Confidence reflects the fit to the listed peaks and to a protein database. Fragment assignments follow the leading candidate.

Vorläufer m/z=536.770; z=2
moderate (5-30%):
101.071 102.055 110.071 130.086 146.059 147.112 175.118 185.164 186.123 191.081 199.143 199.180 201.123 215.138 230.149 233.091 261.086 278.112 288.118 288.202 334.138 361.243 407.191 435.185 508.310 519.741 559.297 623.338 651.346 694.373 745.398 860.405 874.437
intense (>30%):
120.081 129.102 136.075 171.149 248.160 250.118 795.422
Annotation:
120.081,imm F
129.102,y1-H2O
130.086,y1-NH3
136.075,imm Y
147.112,y1
215.138,IT internal
230.149,y2-H2O
248.160,y2
250.118,a2
261.086,b2-NH3
278.112,b2
288.118,TAD internal
334.138,ADF internal
361.243,y3
435.185,TADF internal
508.310,y4
623.338,y5
694.373,y6
795.422,y7
Matches:
1. NYTADFITK - very strong
Modifications: none
Elemental formula: C49H73N11O16
Monoisotopic mass: 1071.5237 Da
Intensity explained: 66%
Protein match: ATP-dependent 6-phosphofructokinase (LOC116304680, A0A6P8ITH9)
Observed mass: 1071.525 Da
Stretches of unproven order: N1-Y2

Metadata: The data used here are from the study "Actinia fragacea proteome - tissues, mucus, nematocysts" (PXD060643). The sample was prepared from Actinia fragacea. Sample details: material: nematocysts; extract: SDT buffer protein extract, trypsin digest. Proteolysis was carried out with trypsin. Spectra from Q Exactive HF.